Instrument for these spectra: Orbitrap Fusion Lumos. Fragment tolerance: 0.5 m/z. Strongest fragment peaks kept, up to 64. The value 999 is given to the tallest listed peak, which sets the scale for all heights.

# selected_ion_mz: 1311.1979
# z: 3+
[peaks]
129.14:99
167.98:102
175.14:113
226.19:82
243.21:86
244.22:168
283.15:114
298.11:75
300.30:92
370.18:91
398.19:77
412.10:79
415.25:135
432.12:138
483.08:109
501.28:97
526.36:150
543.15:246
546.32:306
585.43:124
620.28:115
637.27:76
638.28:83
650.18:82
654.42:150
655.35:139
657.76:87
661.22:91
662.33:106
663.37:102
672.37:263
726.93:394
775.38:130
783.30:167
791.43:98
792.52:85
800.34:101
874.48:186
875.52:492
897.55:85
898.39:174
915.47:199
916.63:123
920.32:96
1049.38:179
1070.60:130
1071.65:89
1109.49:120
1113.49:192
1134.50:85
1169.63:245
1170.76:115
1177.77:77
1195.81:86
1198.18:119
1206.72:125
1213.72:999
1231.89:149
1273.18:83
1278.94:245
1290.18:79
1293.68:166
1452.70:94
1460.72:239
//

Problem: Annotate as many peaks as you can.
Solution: 175.14 -> y1, 546.32 -> y4, 775.38 -> y6, 1070.60 -> y9, 1169.63 -> y10, 585.43 -> y10++, 1452.70 -> y13, 726.93 -> y13++, 791.43 -> y14++, 1049.38 -> y18++, 1113.49 -> y19++, 1206.72 -> y21++, 1273.18 -> y33+++, 244.22 -> b2, 415.25 -> b4, 672.37 -> b6, 800.34 -> b7, 915.47 -> b8, 226.19 -> b2-H2O, 283.15 -> b3-H2O, 398.19 -> b4-NH3, 526.36 -> b5-NH3, 654.42 -> b6-H2O, 898.39 -> b8-NH3, 1109.49 -> b10-NH3, 1177.77 -> b32-H3PO4+++, 1278.94 -> precursor-H3PO4+++, 916.63 -> b8 isotope, 1071.65 -> y9 isotope, 1170.76 -> y10 isotope

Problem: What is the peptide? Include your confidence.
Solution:
* DQGNQEQDPNIS[Phospho]NGEEEEEKEPGEVGTHNDNQER	near certain